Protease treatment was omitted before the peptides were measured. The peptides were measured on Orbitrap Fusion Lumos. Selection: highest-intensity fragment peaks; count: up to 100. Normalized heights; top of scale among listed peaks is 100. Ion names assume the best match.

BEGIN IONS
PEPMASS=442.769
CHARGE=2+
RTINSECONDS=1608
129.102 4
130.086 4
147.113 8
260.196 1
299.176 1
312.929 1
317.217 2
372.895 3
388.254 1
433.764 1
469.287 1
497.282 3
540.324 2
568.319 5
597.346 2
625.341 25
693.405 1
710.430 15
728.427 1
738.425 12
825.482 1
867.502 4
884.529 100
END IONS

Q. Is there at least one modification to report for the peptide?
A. No, there is none to report.

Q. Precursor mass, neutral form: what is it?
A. 883.523 Da, calculated as (m/z − 1.00728) × 2.

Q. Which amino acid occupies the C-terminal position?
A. That is lysine (K).

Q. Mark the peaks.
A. 147.113: y1 +K, 260.196: y2 +I, 317.217: y3 +G, 388.254: y4 +A, 728.427: y8, 497.282: b5, 568.319: b6 +A, 625.341: b7 +G, 738.425: b8 +I, 129.102: y1-H2O, 130.086: y1-NH3, 469.287: a5, 540.324: a6, 597.346: a7, 710.430: a8, 433.764: p-H2O++, 884.529: p

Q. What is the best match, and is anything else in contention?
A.
  RSGPVAGIK, 99%

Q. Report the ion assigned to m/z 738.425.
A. m/z 738.425: b8, the first 8 residues (RSGPVAGI), charge 1+.

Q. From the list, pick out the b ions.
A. b5, b6, b7 and b8.

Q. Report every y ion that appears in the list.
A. y1, y2, y3, y4 and y8.

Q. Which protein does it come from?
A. Utrophin (UTRN, P46939), residues 1084 to 1092.